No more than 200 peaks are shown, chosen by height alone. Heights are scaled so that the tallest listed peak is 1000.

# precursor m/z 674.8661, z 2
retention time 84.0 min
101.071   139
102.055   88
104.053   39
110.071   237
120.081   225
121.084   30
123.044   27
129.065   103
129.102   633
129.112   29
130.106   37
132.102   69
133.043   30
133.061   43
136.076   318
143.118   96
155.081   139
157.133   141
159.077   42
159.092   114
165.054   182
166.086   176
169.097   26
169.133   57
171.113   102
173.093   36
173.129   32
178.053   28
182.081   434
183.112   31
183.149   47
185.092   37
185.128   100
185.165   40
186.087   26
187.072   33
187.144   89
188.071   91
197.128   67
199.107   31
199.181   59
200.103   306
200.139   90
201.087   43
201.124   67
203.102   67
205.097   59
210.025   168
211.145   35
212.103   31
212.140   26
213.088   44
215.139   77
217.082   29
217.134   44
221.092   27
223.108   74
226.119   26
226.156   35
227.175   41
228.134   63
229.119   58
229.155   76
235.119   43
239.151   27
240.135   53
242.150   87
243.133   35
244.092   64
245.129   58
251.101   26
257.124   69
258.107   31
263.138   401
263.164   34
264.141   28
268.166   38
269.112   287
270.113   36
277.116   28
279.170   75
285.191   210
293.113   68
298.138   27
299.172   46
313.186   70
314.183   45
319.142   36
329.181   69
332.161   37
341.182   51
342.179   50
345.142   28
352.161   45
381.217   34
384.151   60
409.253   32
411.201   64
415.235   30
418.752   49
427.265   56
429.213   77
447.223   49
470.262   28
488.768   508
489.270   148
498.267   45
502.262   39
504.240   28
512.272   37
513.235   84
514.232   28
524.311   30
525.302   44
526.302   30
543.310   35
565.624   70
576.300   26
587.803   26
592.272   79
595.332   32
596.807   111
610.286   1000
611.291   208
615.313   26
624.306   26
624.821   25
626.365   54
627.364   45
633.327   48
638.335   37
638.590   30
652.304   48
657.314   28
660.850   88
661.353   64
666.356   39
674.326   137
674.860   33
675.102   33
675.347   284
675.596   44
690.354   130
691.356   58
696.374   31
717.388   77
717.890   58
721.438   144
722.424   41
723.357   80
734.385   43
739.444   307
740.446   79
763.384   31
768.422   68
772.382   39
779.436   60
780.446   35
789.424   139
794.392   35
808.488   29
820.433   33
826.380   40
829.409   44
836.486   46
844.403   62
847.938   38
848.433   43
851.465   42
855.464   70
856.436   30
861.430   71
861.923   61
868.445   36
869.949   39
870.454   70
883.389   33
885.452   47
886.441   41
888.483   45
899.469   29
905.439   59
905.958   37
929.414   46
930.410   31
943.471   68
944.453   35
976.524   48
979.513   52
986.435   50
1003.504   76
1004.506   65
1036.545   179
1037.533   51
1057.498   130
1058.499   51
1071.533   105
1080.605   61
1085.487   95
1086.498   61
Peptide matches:
#1 AGAIGQKLPPFSY, high
PTMs: none
Calculated monoisotopic mass: 1347.7187 Da
Precursor mass error: -0.8 ppm
Cleavages seen: 10 of 12
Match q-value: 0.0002
From protein: Peroxisomal multifunctional enzyme type 2 (HSD17B4, P51659)
Residues: 325-337
Order taken from the database: A1-G2, P10-F11
Annotation: 101.071 (a2) | 120.081 (immonium F) | 121.084 (immonium F iso1) | 129.065 (b2) | 136.076 (immonium Y) | 182.081 (y1) | 200.103 (b3) | 242.150 (int. GAI) | 251.101 (y2-18) | 269.112 (y2) | 270.113 (y2 iso1) | 285.191 (a4) | 299.172 (int. IGQ) | 313.186 (b4) | 314.183 (int. GQK) | 332.161 (int. PFS) | 342.179 (int. PPF) | 418.752 (b9(2+)) | 427.265 (int. IGQK) | 429.213 (int. PPFS) | 498.267 (b6) | 513.235 (y4) | 592.272 (y5-18) | 610.286 (y5) | 611.291 (y5 iso1) | 626.365 (b7) | 666.356 (precursor-17(2+)) | 721.438 (b8-18) | 722.424 (b8-17) | 739.444 (b8) | 740.446 (b8 iso1) | 836.486 (b9) | 851.465 (y7) | 979.513 (y8) | 1036.545 (y9) | 1080.605 (b11)

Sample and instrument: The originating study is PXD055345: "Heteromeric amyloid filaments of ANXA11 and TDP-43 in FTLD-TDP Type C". The sample derives from Homo sapiens. Conditions of this sample: material: prefrontal cortex, sarkosyl-insoluble filament extract; clinical group: FTLD-TDP type C; extract: sarkosyl-insoluble, chymotrypsin digest; fraction: 2. enzyme=chymotrypsin. Recorded with HCD fragmentation (instrument: Q Exactive Plus).